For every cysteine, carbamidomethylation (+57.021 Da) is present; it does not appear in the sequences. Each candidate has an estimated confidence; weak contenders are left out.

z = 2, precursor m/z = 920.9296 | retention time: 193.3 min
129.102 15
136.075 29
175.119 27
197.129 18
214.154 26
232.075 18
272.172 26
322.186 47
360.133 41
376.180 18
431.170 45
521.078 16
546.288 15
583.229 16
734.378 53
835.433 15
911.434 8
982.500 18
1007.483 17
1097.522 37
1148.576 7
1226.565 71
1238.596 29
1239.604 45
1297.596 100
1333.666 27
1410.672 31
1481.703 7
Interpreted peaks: 175.119 y1 | 322.186 y2 | 734.378 y6 | 835.433 y7 | 982.500 y8 | 1097.522 y9 | 1226.565 y10 | 1297.596 y11 | 1410.672 y12 | 1481.703 y13 | 232.075 b2 | 360.133 b3 | 431.170 b4
Assignment: ACQALAEDFTPLSDFR [almost certain, 99%]
Molecular formula: C80H121N21O27S | Calculated monoisotopic mass: 1839.8461 Da | Share of listed intensity explained: 62% | Protein match: Xanthine dehydrogenase subunit XdhA (xdhA, Q88F21) | Position in protein: 435-450 | Protein's organism: Pseudomonas putida | Observed mass: 1839.845 Da | Residues whose order the peaks leave open: A1-C2, P11-D14

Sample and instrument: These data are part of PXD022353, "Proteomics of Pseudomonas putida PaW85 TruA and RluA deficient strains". Derived from Pseudomonas putida KT2440. The sample: strain: PaW85 (KT2440 isogenic); material: whole cells; genotype: wild type; medium: M9 glucose + casamino acids; time: mid-log phase. Protein digestion was performed with trypsin. MS used: LTQ Orbitrap XL.